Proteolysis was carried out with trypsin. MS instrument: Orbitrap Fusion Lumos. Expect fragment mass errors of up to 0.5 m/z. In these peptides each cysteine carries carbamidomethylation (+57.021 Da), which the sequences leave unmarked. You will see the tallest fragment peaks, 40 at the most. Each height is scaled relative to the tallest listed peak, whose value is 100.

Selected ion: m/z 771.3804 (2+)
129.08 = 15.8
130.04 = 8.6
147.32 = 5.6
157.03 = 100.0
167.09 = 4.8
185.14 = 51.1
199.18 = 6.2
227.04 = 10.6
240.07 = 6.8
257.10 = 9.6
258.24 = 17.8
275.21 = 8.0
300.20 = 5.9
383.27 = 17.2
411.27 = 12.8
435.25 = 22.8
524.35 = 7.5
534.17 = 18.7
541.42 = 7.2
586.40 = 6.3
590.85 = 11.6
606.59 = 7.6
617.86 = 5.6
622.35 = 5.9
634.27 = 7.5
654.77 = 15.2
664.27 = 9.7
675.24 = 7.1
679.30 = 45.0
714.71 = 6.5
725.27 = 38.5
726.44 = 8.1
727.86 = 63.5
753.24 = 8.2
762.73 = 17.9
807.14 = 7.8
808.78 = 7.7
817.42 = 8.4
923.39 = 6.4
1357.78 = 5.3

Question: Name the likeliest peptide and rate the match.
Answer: SPPEASRPWVCQK
Estimated confidence: firm, 99%

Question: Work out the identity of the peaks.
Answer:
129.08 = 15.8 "y1-H2O"
130.04 = 8.6 "?"
147.32 = 5.6 "y1"
157.03 = 100.0 "a2"
167.09 = 4.8 "b2-H2O"
185.14 = 51.1 "b2"
199.18 = 6.2 "?"
227.04 = 10.6 "?"
240.07 = 6.8 "?"
257.10 = 9.6 "y2-H2O"
258.24 = 17.8 "y2-NH3"
275.21 = 8.0 "y2"
300.20 = 5.9 "?"
383.27 = 17.2 "a4"
411.27 = 12.8 "b4"
435.25 = 22.8 "y3"
524.35 = 7.5 "?"
534.17 = 18.7 "y4"
541.42 = 7.2 "a6"
586.40 = 6.3 "?"
590.85 = 11.6 "?"
606.59 = 7.6 "?"
617.86 = 5.6 "?"
622.35 = 5.9 "?"
634.27 = 7.5 "b11++"
654.77 = 15.2 "?"
664.27 = 9.7 "?"
675.24 = 7.1 "?"
679.30 = 45.0 "y11++"
714.71 = 6.5 "?"
725.27 = 38.5 "b7"
726.44 = 8.1 "b7 13C"
727.86 = 63.5 "y12++"
753.24 = 8.2 "?"
762.73 = 17.9 "precursor-H2O++"
807.14 = 7.8 "?"
808.78 = 7.7 "?"
817.42 = 8.4 "y6"
923.39 = 6.4 "?"
1357.78 = 5.3 "y11"

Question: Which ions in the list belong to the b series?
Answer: b2, b4, b7 and b11.

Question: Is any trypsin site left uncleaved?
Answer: No missed sites.

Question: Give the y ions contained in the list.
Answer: y1, y2, y3, y4, y6, y11 and y12.